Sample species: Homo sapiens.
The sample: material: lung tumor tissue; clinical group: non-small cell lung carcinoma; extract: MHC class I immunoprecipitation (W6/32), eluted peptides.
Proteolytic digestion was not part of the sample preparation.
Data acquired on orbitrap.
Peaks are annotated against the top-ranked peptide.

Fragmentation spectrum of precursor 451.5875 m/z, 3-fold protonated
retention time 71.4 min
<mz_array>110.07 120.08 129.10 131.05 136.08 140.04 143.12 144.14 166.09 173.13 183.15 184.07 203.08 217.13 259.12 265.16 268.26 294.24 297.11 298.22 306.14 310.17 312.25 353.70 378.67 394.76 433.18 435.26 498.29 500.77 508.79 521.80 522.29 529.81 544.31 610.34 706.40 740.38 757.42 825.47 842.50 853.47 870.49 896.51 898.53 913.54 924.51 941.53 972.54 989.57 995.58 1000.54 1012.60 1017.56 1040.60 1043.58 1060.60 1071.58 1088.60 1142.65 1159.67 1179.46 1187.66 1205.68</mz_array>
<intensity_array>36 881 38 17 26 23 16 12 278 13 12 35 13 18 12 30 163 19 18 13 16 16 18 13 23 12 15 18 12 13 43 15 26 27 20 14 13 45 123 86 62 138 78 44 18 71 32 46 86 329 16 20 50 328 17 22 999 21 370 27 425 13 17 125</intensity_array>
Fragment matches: y1 166.09, y2 265.16, y10 1205.68, b6 757.42, b7 870.49, b8 1017.56, b9 1088.60, b10 1187.66, b6-NH3 740.38, b7-NH3 853.47, b8-NH3 1000.54, b8-NH3++ 500.77, b9-NH3 1071.58, a2 217.13, a7 842.50, a8 989.57, a9 1060.60, a10 1159.67, PARER internal 610.34, F immonium 120.08
Peptide matches:
1) FPARERLFAVF [secure]
Formula: C66H97N17O14 | Calculated mass: 1351.7401 Da | Error: +0.4 ppm | Explained intensity: 77% | Cleavages seen: 6 of 10 | Species: Homo sapiens | Measured neutral mass: 1351.741 Da | Order not shown by the fragments: P2-R6